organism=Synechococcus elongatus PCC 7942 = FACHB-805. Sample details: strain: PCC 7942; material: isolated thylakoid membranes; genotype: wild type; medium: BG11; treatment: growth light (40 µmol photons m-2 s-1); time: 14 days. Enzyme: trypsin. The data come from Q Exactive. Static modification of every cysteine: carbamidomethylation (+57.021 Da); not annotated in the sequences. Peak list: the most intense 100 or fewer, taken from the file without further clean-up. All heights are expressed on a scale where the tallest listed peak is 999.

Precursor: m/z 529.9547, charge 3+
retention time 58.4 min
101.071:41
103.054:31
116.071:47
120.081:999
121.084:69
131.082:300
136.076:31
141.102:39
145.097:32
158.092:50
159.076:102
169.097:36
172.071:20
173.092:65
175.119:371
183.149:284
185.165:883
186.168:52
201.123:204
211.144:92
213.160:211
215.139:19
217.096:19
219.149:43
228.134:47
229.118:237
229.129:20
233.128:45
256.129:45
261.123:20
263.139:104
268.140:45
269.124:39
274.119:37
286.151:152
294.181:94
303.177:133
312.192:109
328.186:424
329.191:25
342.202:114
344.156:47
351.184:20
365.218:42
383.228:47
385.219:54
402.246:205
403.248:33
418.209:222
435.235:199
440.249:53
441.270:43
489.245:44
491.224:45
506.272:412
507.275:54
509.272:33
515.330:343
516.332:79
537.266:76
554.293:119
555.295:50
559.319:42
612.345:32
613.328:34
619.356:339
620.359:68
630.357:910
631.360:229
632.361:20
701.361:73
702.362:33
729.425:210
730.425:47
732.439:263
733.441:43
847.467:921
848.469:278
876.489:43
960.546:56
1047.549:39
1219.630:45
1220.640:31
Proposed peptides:
#1 SAPITAGNFVDLVQR	99%
Mods: none
Molecular formula: C70H114N20O22
Intensity explained: 50%
Cleavages seen: 10 of 14
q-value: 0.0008
Observed mass: 1586.842 Da
Explained peaks: 101.071: Q immonium; 120.081: F immonium; 121.084: F immonium M+1; 131.082: a(2); 158.092: y(1)-NH3; 159.076: b(2); 175.119: y(1); 228.134: a(3); 256.129: b(3); 286.151: y(2)-NH3; 294.181: PIT-H2O internal; 303.177: y(2); 312.192: PIT internal; 328.186: VDL internal; 329.191: VDL internal M+1; 344.156: TAGN internal; 365.218: y(6)^2; 383.228: APIT internal; 385.219: y(3)-NH3; 402.246: y(3); 403.248: y(3) M+1; 418.209: GNFV internal; 440.249: PITAG internal; 515.330: y(4); 516.332: y(4) M+1; 554.293: PITAGN internal; 555.295: PITAGN internal M+1; 612.345: y(5)-H2O; 613.328: y(5)-NH3; 630.357: y(5); 631.360: y(5) M+1; 632.361: y(5) M+2; 729.425: y(6); 730.425: y(6) M+1; 876.489: y(7); 1047.549: y(9)